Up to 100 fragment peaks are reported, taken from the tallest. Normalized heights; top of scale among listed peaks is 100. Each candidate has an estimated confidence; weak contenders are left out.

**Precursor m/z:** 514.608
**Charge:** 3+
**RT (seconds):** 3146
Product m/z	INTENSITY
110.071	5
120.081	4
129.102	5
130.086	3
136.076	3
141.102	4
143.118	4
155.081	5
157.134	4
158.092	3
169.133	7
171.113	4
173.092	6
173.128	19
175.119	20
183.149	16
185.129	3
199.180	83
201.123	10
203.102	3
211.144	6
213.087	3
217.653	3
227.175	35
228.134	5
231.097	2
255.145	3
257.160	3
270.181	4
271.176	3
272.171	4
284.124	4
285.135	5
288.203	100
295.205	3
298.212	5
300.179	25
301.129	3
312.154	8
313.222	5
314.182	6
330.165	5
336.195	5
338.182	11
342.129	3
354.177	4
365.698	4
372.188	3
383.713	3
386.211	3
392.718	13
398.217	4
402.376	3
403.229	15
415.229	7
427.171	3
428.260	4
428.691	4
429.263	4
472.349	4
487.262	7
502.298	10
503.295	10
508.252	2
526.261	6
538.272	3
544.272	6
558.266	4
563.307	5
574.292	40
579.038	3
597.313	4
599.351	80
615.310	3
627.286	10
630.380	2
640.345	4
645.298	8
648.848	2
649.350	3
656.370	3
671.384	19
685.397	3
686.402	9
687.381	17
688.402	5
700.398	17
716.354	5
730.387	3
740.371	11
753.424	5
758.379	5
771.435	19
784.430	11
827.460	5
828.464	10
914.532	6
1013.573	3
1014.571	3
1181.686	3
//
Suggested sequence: TVHYGSIPLSTNPR - near certain, 99%
Modified residues: none; Observed mass: 1540.802 Da; Order not fixed by the main ion series: T1-V2, Y4-G5
Labelled peaks:
110.071 H immonium
136.076 Y immonium
158.092 y1-NH3
173.128 a2
175.119 y1
201.123 b2
255.145 y2-NH3
272.171 y2
338.182 b3
383.713 y7-H2O++
386.211 y3
392.718 y7++
487.262 y4
558.266 b5
574.292 y5
627.286 b6-H2O
645.298 b6
687.381 y6
730.387 a7
740.371 b7-H2O
758.379 b7
784.430 y7

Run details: In terms of species, the sample is from Phaffia rhodozyma. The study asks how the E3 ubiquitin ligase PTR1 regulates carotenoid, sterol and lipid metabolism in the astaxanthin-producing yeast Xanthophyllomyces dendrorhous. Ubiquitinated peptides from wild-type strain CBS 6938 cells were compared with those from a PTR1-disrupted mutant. Experimental condition: strain: CBS 6938; genotype: wild type; material: cells; time: 12 h culture; extract: K-ε-GG ubiquitin remnant peptide enrichment. Proteins were cut into peptides with trypsin. Run on Q Exactive HF-X, fragmented with HCD.